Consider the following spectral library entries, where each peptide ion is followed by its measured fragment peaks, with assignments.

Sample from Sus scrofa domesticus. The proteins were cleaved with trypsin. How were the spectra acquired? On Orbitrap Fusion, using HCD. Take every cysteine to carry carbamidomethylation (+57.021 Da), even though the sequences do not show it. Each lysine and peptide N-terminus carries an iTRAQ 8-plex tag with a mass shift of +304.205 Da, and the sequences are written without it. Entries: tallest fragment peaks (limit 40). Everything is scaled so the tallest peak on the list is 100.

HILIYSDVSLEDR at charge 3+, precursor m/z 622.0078
110.071: 26 immonium H / 136.076: 32 immonium Y /
139.087: 8 / 141.093: 13 /
143.101: 12 / 147.110: 14 /
149.117: 8 / 153.107: 8 /
163.111: 10 / 175.119: 36 y1 /
199.181: 8 / 201.180: 15 /
203.184: 18 / 205.191: 8 /
219.191: 12 / 221.194: 13 /
221.637: 58 b1(2+) / 223.201: 8 /
253.079: 22 / 255.086: 10 /
264.182: 9 / 278.179: 56 b2(2+) /
290.146: 13 y2 / 305.207: 21 /
334.721: 32 b3(2+) / 404.276: 13 /
414.272: 18 a1 / 418.292: 10 /
434.252: 10 / 442.267: 100 b1 /
451.314: 38 / 555.352: 26 b2 /
564.401: 11 / 619.303: 18 y5 /
668.442: 15 b3 / 718.372: 29 y6 /
833.400: 10 y7 / 920.432: 23 y8 /
1083.497: 24 y9 / 1196.578: 11 y10
Probability: 0.99

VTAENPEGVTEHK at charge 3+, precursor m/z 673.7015
110.071: 53 immonium H / 136.076: 19 /
139.087: 25 / 141.093: 39 /
143.102: 48 / 145.100: 29 /
147.110: 34 / 149.117: 18 /
157.097: 24 / 158.081: 24 /
159.104: 33 / 161.111: 21 /
163.111: 25 / 170.091: 21 /
201.180: 53 / 203.184: 67 /
205.190: 45 / 219.192: 39 /
221.194: 48 / 223.202: 26 /
227.103: 23 / 250.152: 25 /
284.124: 28 internal-PEG / 294.689: 35 y2(2+) /
305.207: 47 / 404.276: 76 b1 /
434.767: 55 / 451.314: 95 y1 /
455.224: 58 / 505.325: 19 b2 /
507.269: 18 / 576.361: 23 b3 /
588.374: 51 y2 / 665.875: 34 /
675.344: 22 / 675.425: 26 /
705.404: 45 b4 / 818.461: 33 y4 /
819.448: 100 b5 / 1042.544: 18
Probability: 0.99

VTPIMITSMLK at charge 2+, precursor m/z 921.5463
139.087: 11 / 141.094: 21 /
143.102: 18 / 145.100: 10 /
145.110: 7 / 147.110: 21 /
149.117: 12 / 159.104: 8 /
183.150: 8 internal-PI-CO / 201.180: 24 /
203.184: 31 / 205.191: 17 /
211.145: 11 internal-PI / 219.191: 14 /
221.194: 17 / 223.201: 10 /
304.224: 11 / 305.207: 30 /
312.192: 6 internal-TPI / 342.185: 13 internal-PIM /
376.282: 22 a1 / 404.276: 100 b1 /
443.232: 7 internal-TPIM / 451.314: 42 y1 /
461.295: 18 / 477.329: 6 a2 /
487.314: 28 b2-H2O / 505.325: 38 b2 /
556.318: 7 internal-PIMIT / 564.398: 14 y2 /
687.469: 6 a4 / 695.441: 7 y3 /
715.462: 18 b4 / 782.471: 10 y4 /
846.503: 20 b5 / 883.518: 12 y5 /
959.588: 8 b6 / 1129.650: 5 b8-H2O /
1337.780: 9 y9 / 1537.901: 6
Probability: 0.99